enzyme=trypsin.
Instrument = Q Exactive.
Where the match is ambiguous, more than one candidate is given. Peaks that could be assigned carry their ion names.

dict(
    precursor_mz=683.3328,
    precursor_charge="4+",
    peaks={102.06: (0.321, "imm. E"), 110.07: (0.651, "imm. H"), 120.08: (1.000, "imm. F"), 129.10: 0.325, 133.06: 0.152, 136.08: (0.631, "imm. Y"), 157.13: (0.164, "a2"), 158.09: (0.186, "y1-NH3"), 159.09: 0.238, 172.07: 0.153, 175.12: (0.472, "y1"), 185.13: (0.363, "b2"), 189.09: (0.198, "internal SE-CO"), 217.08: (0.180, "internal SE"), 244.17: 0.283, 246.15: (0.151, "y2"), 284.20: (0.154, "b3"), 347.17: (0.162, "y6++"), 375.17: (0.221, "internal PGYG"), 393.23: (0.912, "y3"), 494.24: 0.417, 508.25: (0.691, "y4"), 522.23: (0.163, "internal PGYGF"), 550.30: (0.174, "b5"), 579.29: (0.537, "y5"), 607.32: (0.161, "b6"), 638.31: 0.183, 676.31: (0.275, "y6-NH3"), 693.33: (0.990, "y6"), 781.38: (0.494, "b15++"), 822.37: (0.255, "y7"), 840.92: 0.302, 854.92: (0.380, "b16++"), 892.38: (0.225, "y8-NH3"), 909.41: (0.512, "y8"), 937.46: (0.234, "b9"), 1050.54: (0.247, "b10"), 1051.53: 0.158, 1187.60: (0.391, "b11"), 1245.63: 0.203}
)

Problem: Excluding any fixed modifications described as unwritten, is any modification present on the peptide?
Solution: No reportable modification.

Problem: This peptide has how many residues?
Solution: The peptide is 25 residues long.

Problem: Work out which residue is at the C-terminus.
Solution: Arginine, i.e. R.

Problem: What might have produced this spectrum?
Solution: IAVEHGAQMIHPGYGFLSENADFAR (99%)

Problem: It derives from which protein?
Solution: Pyruvate carboxylase (suc, Q7SHV6), residues 108 to 132.

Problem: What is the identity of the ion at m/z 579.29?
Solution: The peak at m/z 579.29 comes from y5, that is, the last 5 residues (ADFAR), charge 1+.

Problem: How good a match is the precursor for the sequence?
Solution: Error in ppm: 0.0 (calculated m/z 683.3328).

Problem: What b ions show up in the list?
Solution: b2, b3, b5, b6, b9, b10, b11, b15 and b16.